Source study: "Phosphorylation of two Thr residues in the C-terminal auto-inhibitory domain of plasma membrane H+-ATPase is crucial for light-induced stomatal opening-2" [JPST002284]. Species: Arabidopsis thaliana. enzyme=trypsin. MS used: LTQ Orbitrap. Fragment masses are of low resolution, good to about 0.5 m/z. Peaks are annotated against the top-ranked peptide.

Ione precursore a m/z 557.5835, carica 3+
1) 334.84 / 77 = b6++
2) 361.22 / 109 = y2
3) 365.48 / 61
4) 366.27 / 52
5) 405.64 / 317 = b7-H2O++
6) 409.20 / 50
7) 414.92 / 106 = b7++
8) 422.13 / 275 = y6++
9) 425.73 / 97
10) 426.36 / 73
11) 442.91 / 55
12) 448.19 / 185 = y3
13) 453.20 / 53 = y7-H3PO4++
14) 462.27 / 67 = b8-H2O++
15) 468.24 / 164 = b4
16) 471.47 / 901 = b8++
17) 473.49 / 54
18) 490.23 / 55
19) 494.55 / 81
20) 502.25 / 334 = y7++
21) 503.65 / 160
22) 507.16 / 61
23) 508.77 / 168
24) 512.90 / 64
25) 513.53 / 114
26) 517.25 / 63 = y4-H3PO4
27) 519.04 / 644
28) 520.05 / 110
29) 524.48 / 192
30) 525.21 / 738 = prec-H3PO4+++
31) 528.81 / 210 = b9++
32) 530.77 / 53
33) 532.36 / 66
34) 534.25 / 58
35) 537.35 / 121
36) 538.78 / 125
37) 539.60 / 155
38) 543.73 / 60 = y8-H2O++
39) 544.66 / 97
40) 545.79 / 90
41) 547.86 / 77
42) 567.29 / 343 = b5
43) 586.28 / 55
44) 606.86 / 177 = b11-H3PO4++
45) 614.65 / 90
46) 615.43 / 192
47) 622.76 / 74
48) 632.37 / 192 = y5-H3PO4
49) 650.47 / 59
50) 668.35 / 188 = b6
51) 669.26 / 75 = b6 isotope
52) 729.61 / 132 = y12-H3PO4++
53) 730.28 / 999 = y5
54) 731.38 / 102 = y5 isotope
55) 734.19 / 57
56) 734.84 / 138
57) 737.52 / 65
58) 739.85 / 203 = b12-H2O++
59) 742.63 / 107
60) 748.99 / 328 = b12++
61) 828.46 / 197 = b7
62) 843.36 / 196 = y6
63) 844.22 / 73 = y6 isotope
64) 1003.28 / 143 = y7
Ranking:
#1 DRPVVTC[Carbamidomethyl]LDS[Phospho]SWR (65%)
#2 DRPVVTC[Carbamidomethyl]LDSS[Phospho]WR (30%)
Too few site-determining ions to place the modification firmly.
Observed mass: 1669.729 Da